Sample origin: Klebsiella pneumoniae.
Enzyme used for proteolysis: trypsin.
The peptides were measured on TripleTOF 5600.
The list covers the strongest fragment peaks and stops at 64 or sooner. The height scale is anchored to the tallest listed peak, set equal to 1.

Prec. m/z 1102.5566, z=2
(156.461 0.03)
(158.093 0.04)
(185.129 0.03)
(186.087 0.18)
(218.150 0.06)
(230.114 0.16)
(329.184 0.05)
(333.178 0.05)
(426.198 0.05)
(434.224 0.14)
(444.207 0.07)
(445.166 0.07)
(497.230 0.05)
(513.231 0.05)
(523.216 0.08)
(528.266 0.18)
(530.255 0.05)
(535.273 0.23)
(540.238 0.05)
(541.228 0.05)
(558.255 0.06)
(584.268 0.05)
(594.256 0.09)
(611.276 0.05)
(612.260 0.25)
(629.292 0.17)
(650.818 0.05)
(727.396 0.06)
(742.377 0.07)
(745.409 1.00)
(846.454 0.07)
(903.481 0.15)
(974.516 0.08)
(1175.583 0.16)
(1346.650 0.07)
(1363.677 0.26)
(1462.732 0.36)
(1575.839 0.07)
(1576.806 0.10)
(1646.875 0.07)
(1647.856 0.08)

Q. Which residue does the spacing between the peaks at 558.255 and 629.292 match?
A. That is a gap of 71.037, so it matches alanine (A) (residue mass 71.037).

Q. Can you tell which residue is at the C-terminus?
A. That is lysine (K).

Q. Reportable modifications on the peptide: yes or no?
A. No, there is none to report.

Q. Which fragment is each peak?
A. 158.093 is a2, 185.129 is int LA, 186.087 is b2, 218.150 is y2, 230.114 is int AGT, 329.184 is int GSLA, 333.178 is y3, 434.224 is y4, 445.166 is b5, 528.266 is int PLTTD, 530.255 is a6, 535.273 is y5, 540.238 is b6-H2O, 541.228 is b6-NH3, 558.255 is b6, 611.276 is b7-H2O, 612.260 is b7-NH3, 629.292 is b7, 727.396 is y7-H2O, 742.377 is b8, 745.409 is y7, 846.454 is y8, 903.481 is y9, 974.516 is y10, 1175.583 is y12, 1346.650 is y14-NH3, 1363.677 is y14, 1462.732 is y15, 1575.839 is y16, 1646.875 is y17

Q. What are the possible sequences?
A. NADGSLAIVSTSNAGTPLTTDAK (high)

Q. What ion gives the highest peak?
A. m/z 745.409: y7, the last 7 residues (PLTTDAK), charge 1+.

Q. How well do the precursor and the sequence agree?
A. Calc. m/z 1102.5557, error +0.8 ppm.

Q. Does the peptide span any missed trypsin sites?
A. None were missed.